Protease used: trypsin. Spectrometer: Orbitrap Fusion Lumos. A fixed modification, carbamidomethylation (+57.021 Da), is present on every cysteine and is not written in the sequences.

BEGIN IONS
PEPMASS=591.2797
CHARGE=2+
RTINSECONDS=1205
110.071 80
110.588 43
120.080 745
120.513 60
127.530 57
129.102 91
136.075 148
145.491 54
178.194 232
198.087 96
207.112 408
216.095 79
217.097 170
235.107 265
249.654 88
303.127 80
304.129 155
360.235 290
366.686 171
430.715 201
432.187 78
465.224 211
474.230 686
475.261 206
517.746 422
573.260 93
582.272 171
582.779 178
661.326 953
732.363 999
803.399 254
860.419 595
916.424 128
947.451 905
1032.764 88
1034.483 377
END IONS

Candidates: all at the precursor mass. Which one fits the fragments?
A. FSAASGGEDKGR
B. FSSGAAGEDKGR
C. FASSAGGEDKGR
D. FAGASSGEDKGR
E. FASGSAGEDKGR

Candidate B. b and y ions with a match: 8 for A, 13 for B, 5 for C, 5 for D and 7 for E.

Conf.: near certain, 99%
Assigned peaks: 120.08: imm. F | 207.11: a2 | 217.10: b2-H2O | 235.11: b2 | 303.13: int(SSGA) | 304.13: b3-H2O | 360.24: y3 | 366.69: y7 2+ | 430.72: y9 2+ | 432.19: b5-H2O | 465.22: y10-H2O 2+ | 474.23: y10 2+ | 475.26: y4 | 517.75: y11 2+ | 582.27: parent-H2O 2+ | 582.78: parent-H2O 2+ M+1 | 661.33: y6 | 732.36: y7 | 803.40: y8 | 860.42: y9 | 947.45: y10 | 1034.48: y11